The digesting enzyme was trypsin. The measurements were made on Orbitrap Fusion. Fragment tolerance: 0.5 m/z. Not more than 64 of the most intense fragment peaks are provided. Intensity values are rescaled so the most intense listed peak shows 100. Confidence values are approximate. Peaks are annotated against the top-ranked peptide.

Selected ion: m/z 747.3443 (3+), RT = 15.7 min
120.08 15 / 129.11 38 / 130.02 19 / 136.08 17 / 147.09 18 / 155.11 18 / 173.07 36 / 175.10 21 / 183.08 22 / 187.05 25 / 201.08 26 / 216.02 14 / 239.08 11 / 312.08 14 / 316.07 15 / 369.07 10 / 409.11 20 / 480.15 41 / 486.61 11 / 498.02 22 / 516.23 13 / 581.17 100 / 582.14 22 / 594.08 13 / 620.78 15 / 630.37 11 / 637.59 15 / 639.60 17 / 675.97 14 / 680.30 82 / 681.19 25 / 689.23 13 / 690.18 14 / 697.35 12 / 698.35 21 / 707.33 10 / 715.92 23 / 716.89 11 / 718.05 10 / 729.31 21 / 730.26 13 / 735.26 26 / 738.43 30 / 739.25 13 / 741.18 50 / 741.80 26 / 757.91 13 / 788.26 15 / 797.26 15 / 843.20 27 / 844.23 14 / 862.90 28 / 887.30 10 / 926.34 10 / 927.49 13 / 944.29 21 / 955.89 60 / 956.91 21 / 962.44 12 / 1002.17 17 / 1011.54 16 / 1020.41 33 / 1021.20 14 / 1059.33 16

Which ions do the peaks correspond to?
175.10 is y1 +R | 409.11 is y3 +AY | 480.15 is y4 +A | 581.17 is y5 +T | 680.30 is y6 +V | 843.20 is y7 +Y | 944.29 is y8 +T | 1059.33 is y9 +D | 594.08 is y10^2+ +K | 715.92 is y12^2+ +KD | 797.26 is y13^2+ +Y | 862.90 is y14^2+ +M | 927.49 is y15^2+ +E | 955.89 is y16^2+ +G | 1020.41 is y17^2+ +E | 201.08 is b2 +EA | 516.23 is b5 +EGE | 926.34 is y8-H2O | 183.08 is b2-H2O | 312.08 is b3-H2O | 369.07 is b4-H2O | 498.02 is b5-H2O | 173.07 is a2 | 741.18 is p-H2O^3+ | 136.08 is imm(Y) | 582.14 is y5 isotope | 681.19 is y6 isotope | 844.23 is y7 isotope

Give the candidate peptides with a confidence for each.
EAEGEMYKDKDTYVTAAYR
Est. probability: 0.99

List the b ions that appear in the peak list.
b2 and b5.

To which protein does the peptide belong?
FI21110p1 (Dmel\CG15747, Q9VYE3, Drosophila melanogaster), residues 135 to 153 (other genes whose proteins hold it: 1).